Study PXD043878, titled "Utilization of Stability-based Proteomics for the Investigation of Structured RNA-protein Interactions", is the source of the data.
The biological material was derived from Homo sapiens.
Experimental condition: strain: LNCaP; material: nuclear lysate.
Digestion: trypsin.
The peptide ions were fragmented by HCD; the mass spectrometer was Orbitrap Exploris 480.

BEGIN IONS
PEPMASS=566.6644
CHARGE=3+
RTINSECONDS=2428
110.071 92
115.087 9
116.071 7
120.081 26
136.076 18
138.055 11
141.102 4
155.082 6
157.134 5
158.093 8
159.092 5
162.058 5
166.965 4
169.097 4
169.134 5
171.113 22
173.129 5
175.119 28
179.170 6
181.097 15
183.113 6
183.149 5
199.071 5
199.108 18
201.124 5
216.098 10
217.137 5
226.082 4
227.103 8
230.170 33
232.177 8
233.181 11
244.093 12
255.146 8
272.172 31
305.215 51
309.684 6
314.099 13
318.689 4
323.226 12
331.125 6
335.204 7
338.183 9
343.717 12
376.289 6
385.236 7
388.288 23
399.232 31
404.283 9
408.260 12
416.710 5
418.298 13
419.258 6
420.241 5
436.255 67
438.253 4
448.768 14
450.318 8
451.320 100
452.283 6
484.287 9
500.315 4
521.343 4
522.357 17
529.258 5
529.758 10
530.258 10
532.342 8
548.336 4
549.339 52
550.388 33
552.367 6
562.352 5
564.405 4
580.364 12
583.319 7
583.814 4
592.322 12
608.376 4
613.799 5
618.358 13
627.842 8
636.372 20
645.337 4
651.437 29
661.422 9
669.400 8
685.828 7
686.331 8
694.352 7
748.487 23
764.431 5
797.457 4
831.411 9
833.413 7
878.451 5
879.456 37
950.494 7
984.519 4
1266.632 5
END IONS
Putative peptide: [TMTpro]-MLSQDAPTVK[TMTpro] - 0.99
PTMs: a TMTpro tag on the N-terminus and a TMTpro tag on K10
Molecular formula: C62[13C]14H130N14[15N]4O22S
Theoretical neutral mass: 1696.9679 Da
Mass error: +2.0 ppm
Intensity explained: 35%
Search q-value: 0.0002
Protein match: Nibrin (NBN, O60934)
Measured neutral mass: 1696.971 Da
Order not shown by the fragments: none
Fragment matches:
451.32  y1+
436.26  b1+
549.34  b2+
305.22  tag ion
879.46  b5+
550.39  y2+
651.44  y3+
748.49  y4+
636.37  b3+
618.36  b3-H2O+
408.26  a1+
950.49  b6+
331.13  int(SQD)
764.43  b4+
608.38  a3+
521.34  a2+